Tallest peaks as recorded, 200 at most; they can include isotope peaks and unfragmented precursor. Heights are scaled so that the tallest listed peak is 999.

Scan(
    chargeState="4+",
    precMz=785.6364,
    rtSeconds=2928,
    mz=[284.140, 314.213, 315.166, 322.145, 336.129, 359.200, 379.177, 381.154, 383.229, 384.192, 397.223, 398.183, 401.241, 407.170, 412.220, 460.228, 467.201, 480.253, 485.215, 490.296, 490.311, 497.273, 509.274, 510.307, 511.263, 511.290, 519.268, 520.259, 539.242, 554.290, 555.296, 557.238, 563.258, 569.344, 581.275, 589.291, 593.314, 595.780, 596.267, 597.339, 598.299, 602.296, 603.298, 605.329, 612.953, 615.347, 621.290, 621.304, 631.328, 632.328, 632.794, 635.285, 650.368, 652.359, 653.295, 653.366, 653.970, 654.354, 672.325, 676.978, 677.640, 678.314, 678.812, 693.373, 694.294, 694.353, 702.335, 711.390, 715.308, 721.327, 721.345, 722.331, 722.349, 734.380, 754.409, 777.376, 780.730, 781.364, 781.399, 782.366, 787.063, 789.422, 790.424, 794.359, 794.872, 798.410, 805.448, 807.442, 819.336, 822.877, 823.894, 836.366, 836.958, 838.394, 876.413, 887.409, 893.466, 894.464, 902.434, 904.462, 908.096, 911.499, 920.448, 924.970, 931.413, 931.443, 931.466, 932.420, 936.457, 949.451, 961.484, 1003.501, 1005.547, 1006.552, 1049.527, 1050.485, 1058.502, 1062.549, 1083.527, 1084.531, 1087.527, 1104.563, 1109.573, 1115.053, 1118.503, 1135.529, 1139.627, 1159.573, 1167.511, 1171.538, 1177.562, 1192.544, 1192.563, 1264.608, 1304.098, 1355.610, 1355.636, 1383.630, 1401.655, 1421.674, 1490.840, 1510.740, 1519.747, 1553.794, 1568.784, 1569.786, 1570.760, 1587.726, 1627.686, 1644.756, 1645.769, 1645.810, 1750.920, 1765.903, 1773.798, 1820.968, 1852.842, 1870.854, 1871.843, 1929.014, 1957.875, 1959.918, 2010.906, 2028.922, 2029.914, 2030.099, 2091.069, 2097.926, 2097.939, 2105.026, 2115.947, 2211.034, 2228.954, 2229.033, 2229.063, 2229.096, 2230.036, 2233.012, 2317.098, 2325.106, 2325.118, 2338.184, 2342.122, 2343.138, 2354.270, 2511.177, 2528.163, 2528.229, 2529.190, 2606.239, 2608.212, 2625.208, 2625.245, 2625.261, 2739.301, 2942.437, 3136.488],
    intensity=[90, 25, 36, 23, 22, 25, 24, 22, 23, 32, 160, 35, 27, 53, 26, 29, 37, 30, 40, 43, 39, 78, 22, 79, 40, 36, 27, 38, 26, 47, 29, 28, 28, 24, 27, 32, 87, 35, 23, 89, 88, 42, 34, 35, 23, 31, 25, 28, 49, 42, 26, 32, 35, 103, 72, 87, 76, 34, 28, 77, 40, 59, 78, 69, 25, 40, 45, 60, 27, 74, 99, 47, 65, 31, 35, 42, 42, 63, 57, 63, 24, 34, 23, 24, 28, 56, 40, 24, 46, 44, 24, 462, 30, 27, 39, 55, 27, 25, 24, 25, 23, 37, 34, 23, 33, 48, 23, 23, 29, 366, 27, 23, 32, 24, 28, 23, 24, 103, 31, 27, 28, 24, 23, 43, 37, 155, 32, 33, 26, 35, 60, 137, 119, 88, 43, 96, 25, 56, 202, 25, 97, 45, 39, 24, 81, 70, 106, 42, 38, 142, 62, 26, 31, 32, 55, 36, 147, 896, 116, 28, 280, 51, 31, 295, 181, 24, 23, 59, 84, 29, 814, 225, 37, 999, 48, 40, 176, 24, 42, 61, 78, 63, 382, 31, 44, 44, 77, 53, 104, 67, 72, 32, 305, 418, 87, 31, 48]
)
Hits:
1. SILSNPWILSASPEGWHSDGTNHYTITR [very high, 99%]
Modifications: none
Molecular formula: C140H207N39O44
Calculated mass: 3138.5159 Da
Explained intensity: 51%
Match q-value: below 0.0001
Taxon: Chryseobacterium nematophagum
Precursor neutral mass: 3138.516 Da
Marked peaks: 490.296 (y4), 904.462 (y7), 1062.549 (y9), 1177.562 (y10), 589.291 (y10(2+)), 1264.608 (y11), 632.794 (y11(2+)), 1401.655 (y12), 1587.726 (y13), 794.359 (y13(2+)), 1644.756 (y14), 822.877 (y14(2+)), 1773.798 (y15), 887.409 (y15(2+)), 1870.854 (y16), 1957.875 (y17), 653.295 (y17(3+)), 2028.922 (y18), 676.978 (y18(3+)), 2115.947 (y19), 2229.033 (y20), 2342.122 (y21), 2528.163 (y22), 2625.245 (y23), 2739.301 (y24), 314.213 (b3), 401.241 (b4), 798.410 (b7), 911.499 (b8), 1383.630 (y12-H2O), 1852.842 (y16-H2O), 2010.906 (y18-H2O), 2097.939 (y19-H2O), 2211.034 (y20-H2O), 2325.106 (y21-NH3), 2511.177 (y22-NH3), 2608.212 (y23-NH3), 383.229 (b4-H2O), 497.273 (b5-H2O), 781.399 (b7-NH3), 284.140 (internal PW), 315.166 (internal LSN), 397.223 (internal PWI), 398.183 (internal NPW), 412.220 (internal LSNP), 485.215 (internal SNPW), 510.307 (internal PWIL), 511.263 (internal NPWI), 597.339 (internal PWILS), 694.294 (internal PEGWHS), 1645.769 (y14 13C), 1871.843 (y16 13C), 2029.914 (y18 13C), 2230.036 (y20 13C), 2343.138 (y21 13C)
Looks chimeric with: TLYGWIDFNNNGR (2+, m/z 785.38): 460.228 (y4), 621.304 (b5), 836.366 (y7), 949.451 (y8), 1135.529 (y9), 1192.544 (y10), 1355.610 (y11)

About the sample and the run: The sample was taken from Chryseobacterium nematophagum. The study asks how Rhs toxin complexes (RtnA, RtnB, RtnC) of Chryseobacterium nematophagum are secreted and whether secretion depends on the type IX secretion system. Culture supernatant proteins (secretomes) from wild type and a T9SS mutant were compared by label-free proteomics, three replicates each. Recorded for this sample: material: culture supernatant (secreted proteins); genotype: wild type; time: overnight culture; extract: TCA precipitation. The proteins underwent trypsin digestion. Acquisition instrument: timsTOF HT.